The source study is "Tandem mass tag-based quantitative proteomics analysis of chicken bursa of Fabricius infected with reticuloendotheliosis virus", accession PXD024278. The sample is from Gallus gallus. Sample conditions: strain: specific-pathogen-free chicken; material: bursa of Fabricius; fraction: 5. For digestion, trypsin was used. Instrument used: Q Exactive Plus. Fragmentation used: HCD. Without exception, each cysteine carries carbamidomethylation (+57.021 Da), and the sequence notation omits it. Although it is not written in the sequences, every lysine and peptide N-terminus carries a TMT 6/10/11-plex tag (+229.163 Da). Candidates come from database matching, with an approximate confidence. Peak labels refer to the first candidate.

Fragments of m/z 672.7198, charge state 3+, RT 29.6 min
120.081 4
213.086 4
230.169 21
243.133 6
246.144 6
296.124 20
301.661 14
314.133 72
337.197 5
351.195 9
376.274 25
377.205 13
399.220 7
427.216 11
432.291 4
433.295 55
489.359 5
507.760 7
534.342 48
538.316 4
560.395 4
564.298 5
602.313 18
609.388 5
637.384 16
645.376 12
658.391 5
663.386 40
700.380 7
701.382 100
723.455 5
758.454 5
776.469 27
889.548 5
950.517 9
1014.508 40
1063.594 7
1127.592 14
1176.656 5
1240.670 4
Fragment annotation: {"376.274": "y1", "433.295": "y2", "534.342": "y3", "663.386": "y4", "776.469": "y5", "889.548": "y6", "658.391": "y10^2+", "377.205": "b1", "602.313": "b3", "701.382": "b4", "1014.508": "b7", "1127.592": "b8", "1240.670": "b9", "645.376": "y4-H2O", "758.454": "y5-H2O", "538.316": "b3-CH4SO", "637.384": "b4-CH4SO", "1063.594": "b8-CH4SO", "243.133": "int. LE", "296.124": "int. PTD-H2O", "314.133": "int. PTD", "427.216": "int. PTDL", "230.169": "tag ion"}
Candidate: M(+15.99)PQVPTDLLLETGK
Probability: 0.99
Other candidates: none in contention
Formula: C84[13C]8H156N18[15N]2O27S | Mass error: -0.1 ppm | Share of listed intensity explained: 84% | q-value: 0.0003 | Protein match: Albumin (ALB, P19121) | Position in protein: 443-456 | Measured neutral mass: 2015.138 Da | Order not fixed by the main ion series: P2-Q3, P5-D7